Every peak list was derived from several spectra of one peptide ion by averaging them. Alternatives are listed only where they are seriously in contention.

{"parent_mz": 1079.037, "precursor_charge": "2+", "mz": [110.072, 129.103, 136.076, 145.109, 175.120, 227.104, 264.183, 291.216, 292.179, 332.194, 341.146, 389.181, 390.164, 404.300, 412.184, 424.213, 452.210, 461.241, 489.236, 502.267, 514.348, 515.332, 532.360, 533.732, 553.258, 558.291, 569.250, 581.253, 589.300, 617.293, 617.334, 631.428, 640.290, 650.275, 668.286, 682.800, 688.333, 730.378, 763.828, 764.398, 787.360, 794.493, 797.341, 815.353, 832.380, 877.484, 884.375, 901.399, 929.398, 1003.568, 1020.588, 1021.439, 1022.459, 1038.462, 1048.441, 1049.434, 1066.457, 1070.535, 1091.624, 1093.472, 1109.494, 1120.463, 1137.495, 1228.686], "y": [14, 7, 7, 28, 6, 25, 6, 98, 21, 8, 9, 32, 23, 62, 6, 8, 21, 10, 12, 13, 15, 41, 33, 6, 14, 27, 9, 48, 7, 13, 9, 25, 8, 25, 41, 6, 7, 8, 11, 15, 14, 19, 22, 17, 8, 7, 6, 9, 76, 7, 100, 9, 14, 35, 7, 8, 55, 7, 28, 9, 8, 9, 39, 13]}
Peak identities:
| m/z | ion |
|---|---|
| 291.22 | y1+ +K(itraq4) |
| 404.30 | y2+ +I |
| 532.36 | y3+ +Q |
| 631.43 | y4+ +V |
| 794.49 | y5+ +Y |
| 1020.59 | y7+ +PE |
| 1091.62 | y8+ +A |
| 1228.69 | y9+ +H |
| 292.18 | b1+ +(itraq4)-F |
| 452.21 | b2+ +C(cam) |
| 581.25 | b3+ +E |
| 668.29 | b4+ +S |
| 815.35 | b5+ +F |
| 929.40 | b6+ +N |
| 1066.46 | b7+ +H |
| 533.73 | b7++ |
| 1137.50 | b8+ +A |
| 569.25 | b8++ |
| 763.83 | b11++ +PEY |
| 514.35 | y3-H2O+ |
| 515.33 | y3-NH3+ |
| 1003.57 | y7-NH3+ |
| 650.28 | b4-H2O+ |
| 797.34 | b5-H2O+ |
| 1048.44 | b7-H2O+ |
| 1049.43 | b7-NH3+ |
| 1120.46 | b8-NH3+ |
| 264.18 | a1+ |
| 424.21 | a2+ |
| 553.26 | a3+ |
| 640.29 | a4+ |
| 787.36 | a5+ |
| 901.40 | a6+ |
| 1038.46 | a7+ |
| 1109.49 | a8+ |
| 1070.54 | precursor-NH3++ |
| 227.10 | int PE |
| 390.16 | int PEY |
| 489.24 | int PEYV |
| 617.29 | int PEYVQ |
| 730.38 | int PEYVQI |
| 110.07 | imm H |
| 136.08 | imm Y |
| 145.11 | intact tag |
Top hit: (itraq4)-FC(cam)ESFNHAPEYVQIK(itraq4), 0.99
Modifications: an iTRAQ 4-plex tag on the N-terminus, carbamidomethylation on C2 and an iTRAQ 4-plex tag on K15 | Chemical formula: C93[13C]6H145N23[15N]2O27S | Share of listed intensity explained: 84% | From protein: Proline--tRNA ligase (proRS, Q8I5R7) | Protein positions: 163-177 | Species: Plasmodium falciparum

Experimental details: Biological source: Plasmodium falciparum. Fragmented by HCD.